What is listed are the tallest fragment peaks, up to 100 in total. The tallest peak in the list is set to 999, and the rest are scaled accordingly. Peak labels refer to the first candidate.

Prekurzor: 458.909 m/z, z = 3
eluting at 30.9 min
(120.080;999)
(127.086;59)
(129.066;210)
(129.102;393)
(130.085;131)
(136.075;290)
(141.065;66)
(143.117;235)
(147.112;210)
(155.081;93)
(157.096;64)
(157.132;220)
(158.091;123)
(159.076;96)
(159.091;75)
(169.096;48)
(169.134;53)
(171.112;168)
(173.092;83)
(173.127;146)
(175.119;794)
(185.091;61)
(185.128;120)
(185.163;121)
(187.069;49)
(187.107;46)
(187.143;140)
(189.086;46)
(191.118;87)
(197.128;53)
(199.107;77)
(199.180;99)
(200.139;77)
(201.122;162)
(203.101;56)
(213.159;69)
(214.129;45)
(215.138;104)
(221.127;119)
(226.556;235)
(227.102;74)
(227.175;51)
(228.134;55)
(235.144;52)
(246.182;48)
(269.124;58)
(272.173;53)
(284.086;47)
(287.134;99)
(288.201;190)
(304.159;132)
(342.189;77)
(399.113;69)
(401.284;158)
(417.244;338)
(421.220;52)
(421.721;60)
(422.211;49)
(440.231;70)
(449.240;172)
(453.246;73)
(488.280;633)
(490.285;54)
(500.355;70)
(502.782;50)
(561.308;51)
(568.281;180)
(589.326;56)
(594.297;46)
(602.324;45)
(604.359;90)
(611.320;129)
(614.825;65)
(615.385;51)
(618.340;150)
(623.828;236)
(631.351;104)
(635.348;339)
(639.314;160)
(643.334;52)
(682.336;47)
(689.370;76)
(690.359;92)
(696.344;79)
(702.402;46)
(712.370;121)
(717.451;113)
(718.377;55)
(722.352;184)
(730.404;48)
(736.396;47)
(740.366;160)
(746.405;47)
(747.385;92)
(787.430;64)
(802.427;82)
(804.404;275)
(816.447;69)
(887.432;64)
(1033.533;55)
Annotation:
m/z 175.119: y(1)
m/z 304.159: y(2)
m/z 417.244: y(3)
m/z 488.280: y(4)
m/z 635.348: y(5)
m/z 736.396: y(6)
m/z 1033.533: y(9)
m/z 623.828: y(11)++
m/z 129.066: b(2)
m/z 342.189: b(4)
m/z 568.281: b(6)
m/z 639.314: b(7)
m/z 740.366: b(8)
m/z 887.432: b(9)
m/z 287.134: y(2)-NH3
m/z 614.825: y(11)-H2O++
m/z 422.211: b(5)-NH3
m/z 722.352: b(8)-H2O
m/z 158.091: a(3)
m/z 611.320: a(7)
m/z 712.370: a(8)
m/z 120.080: immonium F
Best match: GAGRPEATFAIER, secure
Modified residues: none | Elemental formula: C59H95N19O19 | Calculated monoisotopic mass: 1373.7052 Da | Order not fixed by the main ion series: G1-A2, G3-R4, P5-E6

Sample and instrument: Conditions of this sample: material: tomb wall material. Protease: trypsin. The instrument was Orbitrap Exploris 480.